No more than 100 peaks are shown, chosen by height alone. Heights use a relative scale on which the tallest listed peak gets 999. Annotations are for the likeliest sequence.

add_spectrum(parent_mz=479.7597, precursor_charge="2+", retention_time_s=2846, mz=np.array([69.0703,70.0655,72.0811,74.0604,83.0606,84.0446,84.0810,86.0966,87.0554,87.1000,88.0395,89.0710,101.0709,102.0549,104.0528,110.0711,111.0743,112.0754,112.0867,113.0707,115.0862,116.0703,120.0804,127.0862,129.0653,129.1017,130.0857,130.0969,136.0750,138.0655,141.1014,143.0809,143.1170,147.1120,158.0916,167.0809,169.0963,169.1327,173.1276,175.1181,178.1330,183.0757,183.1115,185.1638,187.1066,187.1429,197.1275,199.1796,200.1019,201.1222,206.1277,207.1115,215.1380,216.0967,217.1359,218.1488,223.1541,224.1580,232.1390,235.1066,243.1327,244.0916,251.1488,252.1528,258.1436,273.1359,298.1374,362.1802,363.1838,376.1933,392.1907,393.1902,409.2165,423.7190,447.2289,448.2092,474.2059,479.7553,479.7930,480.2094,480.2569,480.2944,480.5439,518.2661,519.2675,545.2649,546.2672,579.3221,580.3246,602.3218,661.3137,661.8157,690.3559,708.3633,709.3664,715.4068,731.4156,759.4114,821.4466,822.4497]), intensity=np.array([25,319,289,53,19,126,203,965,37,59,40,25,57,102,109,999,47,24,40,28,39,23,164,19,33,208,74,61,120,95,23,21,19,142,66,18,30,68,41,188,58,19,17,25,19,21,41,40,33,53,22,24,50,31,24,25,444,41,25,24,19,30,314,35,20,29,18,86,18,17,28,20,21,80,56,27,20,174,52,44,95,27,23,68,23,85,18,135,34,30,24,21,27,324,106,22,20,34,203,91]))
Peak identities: y(1) at 175.1181; y(3) at 409.2165; y(5) at 579.3221; y(6) at 708.3633; y(7) at 821.4466; b(2) at 251.1488; y(1)-NH3 at 158.0916; y(3)-NH3 at 392.1907; y(6)-H2O at 690.3559; b(3)-H2O at 362.1802; a(2) at 223.1541; precursor²⁺ at 479.7553; IS-CO internal at 173.1276; IS-H2O internal at 183.1115; IS internal at 201.1222; SF-CO internal at 207.1115; LE-CO internal at 215.1380; SF internal at 235.1066; LE internal at 243.1327; GIS internal at 258.1436; imm E-H2O at 84.0446; imm L/I at 86.0966; imm E at 102.0549; imm H at 110.0711; imm R-NH3 at 112.0867; imm F at 120.0804; imm L/I M+1 at 87.1000; imm H M+1 at 111.0743; a(2) M+1 at 224.1580; b(2) M+1 at 252.1528; b(3)-H2O M+1 at 363.1838; precursor²⁺ M+1 at 480.2569; y(5) M+1 at 580.3246; y(6) M+1 at 709.3664; y(7) M+1 at 822.4497
Top candidate: HLEGISFR (confidence 99%)
Chemical formula: C43H67N13O12
Calculated monoisotopic mass: 957.5032 Da
Matched intensity: 60%
Bonds covered: 5 of 7
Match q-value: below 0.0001
Residues the ladder does not order: G4-I5, S6-F7

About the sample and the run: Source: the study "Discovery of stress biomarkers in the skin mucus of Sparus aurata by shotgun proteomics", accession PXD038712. The specimen is from Sparus aurata. Experimental condition: material: skin mucus; treatment: hypoxia. Proteolysis was carried out with trypsin. Instrument | Q Exactive.